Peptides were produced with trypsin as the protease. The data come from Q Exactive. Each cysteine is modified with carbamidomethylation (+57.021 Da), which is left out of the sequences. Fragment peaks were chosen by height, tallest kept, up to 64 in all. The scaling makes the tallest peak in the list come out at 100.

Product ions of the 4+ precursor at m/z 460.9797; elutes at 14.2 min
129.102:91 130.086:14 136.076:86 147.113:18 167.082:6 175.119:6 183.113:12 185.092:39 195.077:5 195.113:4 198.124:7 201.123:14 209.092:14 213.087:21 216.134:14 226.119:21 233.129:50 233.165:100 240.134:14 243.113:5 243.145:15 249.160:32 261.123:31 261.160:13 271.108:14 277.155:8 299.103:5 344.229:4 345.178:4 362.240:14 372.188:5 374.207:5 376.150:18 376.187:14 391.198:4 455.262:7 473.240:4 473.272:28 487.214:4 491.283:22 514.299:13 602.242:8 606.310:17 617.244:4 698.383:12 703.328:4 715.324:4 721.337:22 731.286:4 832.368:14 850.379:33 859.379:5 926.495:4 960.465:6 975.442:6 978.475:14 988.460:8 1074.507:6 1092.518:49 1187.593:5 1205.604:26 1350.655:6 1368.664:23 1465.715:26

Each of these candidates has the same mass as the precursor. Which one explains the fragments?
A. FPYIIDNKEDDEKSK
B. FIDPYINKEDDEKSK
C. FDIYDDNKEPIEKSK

Candidate B, FIDPYINKEDDEKSK. Count of matched b and y ions: 8 for A, 14 for B and 5 for C.

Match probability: 99%
Peak annotations: 147.113 = y1, 362.240 = y3, 491.283 = y4, 606.310 = y5, 721.337 = y6, 850.379 = y7, 978.475 = y8, 1092.518 = y9, 1205.604 = y10, 1368.664 = y11, 1465.715 = y12, 261.160 = b2, 376.187 = b3, 473.240 = b4, 129.102 = y1-H2O, 130.086 = y1-NH3, 216.134 = y2-H2O, 344.229 = y3-H2O, 473.272 = y4-H2O, 703.328 = y6-H2O, 832.368 = y7-H2O, 960.465 = y8-H2O, 1074.507 = y9-H2O, 1187.593 = y10-H2O, 1350.655 = y11-H2O, 233.165 = a2, 185.092 = internal-DP-CO, 213.087 = internal-DP, 233.129 = internal-PY-CO, 243.145 = internal-NK, 249.160 = internal-YI-CO, 261.123 = internal-PY, 277.155 = internal-YI, 345.178 = internal-EKS, 372.188 = internal-NKE, 374.207 = internal-PYI, 376.150 = internal-DPY, 391.198 = internal-YIN, 487.214 = internal-NKED, 136.076 = imm Y